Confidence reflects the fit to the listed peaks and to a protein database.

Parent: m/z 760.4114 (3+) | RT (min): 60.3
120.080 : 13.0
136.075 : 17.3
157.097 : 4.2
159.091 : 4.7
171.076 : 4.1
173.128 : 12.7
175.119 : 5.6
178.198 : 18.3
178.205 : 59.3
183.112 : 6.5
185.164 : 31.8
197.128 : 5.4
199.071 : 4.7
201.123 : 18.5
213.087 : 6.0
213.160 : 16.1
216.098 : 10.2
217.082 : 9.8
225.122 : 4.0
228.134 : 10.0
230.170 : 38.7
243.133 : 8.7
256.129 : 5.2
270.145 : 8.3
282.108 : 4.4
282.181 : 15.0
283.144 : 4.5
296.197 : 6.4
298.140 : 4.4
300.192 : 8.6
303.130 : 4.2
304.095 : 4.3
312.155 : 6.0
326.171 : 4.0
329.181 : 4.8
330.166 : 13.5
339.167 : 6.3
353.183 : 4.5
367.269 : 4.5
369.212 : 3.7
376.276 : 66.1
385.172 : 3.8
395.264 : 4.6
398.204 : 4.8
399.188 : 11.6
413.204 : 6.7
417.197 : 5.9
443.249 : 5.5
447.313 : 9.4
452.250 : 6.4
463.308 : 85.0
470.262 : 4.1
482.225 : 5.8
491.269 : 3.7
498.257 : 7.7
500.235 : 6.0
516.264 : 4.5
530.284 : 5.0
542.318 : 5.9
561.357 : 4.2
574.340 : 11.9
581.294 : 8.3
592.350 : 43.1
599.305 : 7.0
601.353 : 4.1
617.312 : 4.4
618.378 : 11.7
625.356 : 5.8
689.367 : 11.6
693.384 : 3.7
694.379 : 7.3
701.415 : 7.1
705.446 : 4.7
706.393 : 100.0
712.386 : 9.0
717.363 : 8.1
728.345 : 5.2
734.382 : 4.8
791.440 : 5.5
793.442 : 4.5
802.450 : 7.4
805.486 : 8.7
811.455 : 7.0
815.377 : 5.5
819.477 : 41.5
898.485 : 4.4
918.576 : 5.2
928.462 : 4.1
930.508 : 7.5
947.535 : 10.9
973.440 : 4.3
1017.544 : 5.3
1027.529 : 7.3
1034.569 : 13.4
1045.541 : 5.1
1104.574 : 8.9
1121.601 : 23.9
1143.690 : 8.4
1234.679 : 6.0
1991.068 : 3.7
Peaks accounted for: 376.276 y1 | 463.308 y2 | 592.350 y3 | 706.393 y4 | 819.477 y5 | 947.535 y6 | 1034.569 y7 | 1121.601 y8 | 1234.679 y9 | 213.160 b2 | 300.192 b3 | 542.318 b5 | 1045.541 b10 | 574.340 y3-H2O | 689.367 y4-NH3 | 802.450 y5-NH3 | 930.508 y6-NH3 | 1017.544 y7-NH3 | 1104.574 y8-NH3 | 717.363 y11-NH3++ | 282.181 b3-H2O | 395.264 b4-H2O | 625.356 b6-H2O | 712.386 b7-H2O | 811.455 b8-H2O | 898.485 b9-H2O | 1027.529 b10-H2O | 185.164 a2 | 173.128 int. LS-CO | 183.112 int. LS-H2O | 199.071 int. SE-H2O | 201.123 int. LS | 216.098 int. SQ | 217.082 int. SE | 225.122 int. LE-H2O | 228.134 int. LN | 243.133 int. LE | 303.130 int. SSQ | 312.155 int. SLE-H2O | 329.181 int. SQL | 330.166 int. SLE | 417.197 int. ETSV | 443.249 int. LSLE | 230.170 cleaved tag
Matches: {"VLSLETSVSELSSQLNESK(tmt)": "high"}
PTMs: a TMT 6/10/11-plex tag on K19
Molecular formula: C94[13C]4H168N23[15N]O37
Monoisotopic mass: 2278.2107 Da
Precursor error: +0.7 ppm
Source protein: Early endosome antigen 1 (Eea1, Q8BL66)
Position in protein: 616-634
Taxon: Mus musculus
Observed mass: 2278.212 Da

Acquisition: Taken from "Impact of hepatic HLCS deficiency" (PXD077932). Origin (species): Mus musculus. The sample: run type: fraction series; material: liver; genotype: Hlcs floxed; time: 24 h fasted; tmt mix: eGFP-injected control and iCre-injected Hlcs liver knockout; fraction: 2. Enzymatic digestion was performed using trypsin. Instrument = Orbitrap Fusion Lumos; fragmentation = HCD.